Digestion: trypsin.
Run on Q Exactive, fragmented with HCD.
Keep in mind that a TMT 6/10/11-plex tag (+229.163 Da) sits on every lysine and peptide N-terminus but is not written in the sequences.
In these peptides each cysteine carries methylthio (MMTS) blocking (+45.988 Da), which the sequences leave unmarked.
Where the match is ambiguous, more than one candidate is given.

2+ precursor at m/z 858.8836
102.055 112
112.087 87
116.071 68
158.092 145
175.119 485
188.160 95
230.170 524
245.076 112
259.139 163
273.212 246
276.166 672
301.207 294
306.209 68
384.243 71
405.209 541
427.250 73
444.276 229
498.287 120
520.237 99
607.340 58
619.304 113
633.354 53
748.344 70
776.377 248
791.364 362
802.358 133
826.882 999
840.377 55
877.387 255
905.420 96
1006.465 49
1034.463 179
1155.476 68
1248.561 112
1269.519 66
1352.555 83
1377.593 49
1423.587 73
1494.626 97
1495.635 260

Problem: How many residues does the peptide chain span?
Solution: Number of residues: 12.

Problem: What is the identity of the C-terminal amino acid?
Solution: Arginine, symbol R.

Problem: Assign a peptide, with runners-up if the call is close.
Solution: AM(ox)NYDEEVDETR [0.99]

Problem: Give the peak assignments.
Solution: 102.055 = E immonium; 112.087 = R-NH3 immonium; 158.092 = y1-NH3; 175.119 = y1; 230.170 = whole tag; 245.076 = internal DE; 259.139 = y2-NH3; 273.212 = a1; 276.166 = y2; 301.207 = b1; 384.243 = b2-CH4SO; 405.209 = y3; 498.287 = b3-CH4SO; 520.237 = y4; 619.304 = y5; 748.344 = y6; 776.377 = b5-CH4SO; 826.882 = p-CH4SO++; 840.377 = b5; 877.387 = y7; 905.420 = b6-CH4SO; 1034.463 = b7-CH4SO; 1155.476 = y9; 1248.561 = b9-CH4SO; 1269.519 = y10; 1352.555 = y11-CH4SO; 1377.593 = b10-CH4SO; 1423.587 = b10-H2O

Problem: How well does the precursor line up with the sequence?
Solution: That is an error of +0.9 ppm, since the calculated m/z is 858.8828.